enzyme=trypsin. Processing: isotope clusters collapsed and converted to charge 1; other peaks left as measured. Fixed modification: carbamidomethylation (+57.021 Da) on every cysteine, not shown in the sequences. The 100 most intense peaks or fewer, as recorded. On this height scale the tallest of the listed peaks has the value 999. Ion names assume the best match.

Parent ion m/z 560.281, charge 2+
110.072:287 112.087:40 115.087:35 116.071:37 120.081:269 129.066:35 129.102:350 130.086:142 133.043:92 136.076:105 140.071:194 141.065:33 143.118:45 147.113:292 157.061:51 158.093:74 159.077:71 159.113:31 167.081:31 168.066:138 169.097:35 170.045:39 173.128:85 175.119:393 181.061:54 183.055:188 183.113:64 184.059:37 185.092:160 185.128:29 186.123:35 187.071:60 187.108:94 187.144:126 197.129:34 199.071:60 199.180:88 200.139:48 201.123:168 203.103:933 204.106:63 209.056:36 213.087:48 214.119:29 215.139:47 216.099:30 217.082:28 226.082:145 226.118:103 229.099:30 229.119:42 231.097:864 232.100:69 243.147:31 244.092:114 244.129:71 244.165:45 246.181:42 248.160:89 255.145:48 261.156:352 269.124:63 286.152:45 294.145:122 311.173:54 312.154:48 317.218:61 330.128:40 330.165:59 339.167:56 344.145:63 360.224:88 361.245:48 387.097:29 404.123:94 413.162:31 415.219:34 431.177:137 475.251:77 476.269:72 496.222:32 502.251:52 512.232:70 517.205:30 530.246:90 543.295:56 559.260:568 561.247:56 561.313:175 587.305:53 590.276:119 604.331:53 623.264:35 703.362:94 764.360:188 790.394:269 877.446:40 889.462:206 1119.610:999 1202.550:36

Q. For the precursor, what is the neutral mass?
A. Using (m/z − 1.00728) × 2, the mass is 1118.547 Da.

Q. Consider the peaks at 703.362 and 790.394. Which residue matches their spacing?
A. A gap of 87.032 fits serine (S), residue mass 87.032.

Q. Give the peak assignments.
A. 129.102 is y1-H2O, 130.086 is y1-NH3, 147.113 is y1, 203.103 is a2, 204.106 is a2 iso1, 213.087 is b2-H2O, 231.097 is b2, 232.100 is b2 iso1, 243.147 is y2-H2O, 244.129 is y2-NH3, 261.156 is y2, 312.154 is b3-H2O, 330.128 is int(DDV), 330.165 is b3, 344.145 is int(LDD), 360.224 is y3, 415.219 is int(VSLD), 431.177 is int(SLDD), 475.251 is y4, 590.276 is y5, 703.362 is y6, 790.394 is y7, 889.462 is y8

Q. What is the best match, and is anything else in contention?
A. TEVSLDDVNK
Certainty: 99%
Also possible: nothing close

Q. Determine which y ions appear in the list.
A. y1, y2, y3, y4, y5, y6, y7 and y8.

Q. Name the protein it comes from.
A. Choline/ethanolamine kinase isoform X1 (LOC118280378, A0A9R0E3Q2, Spodoptera frugiperda), residues 587 to 596; it is shared, with other genes numbering 1.

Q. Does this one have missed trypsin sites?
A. Zero missed sites.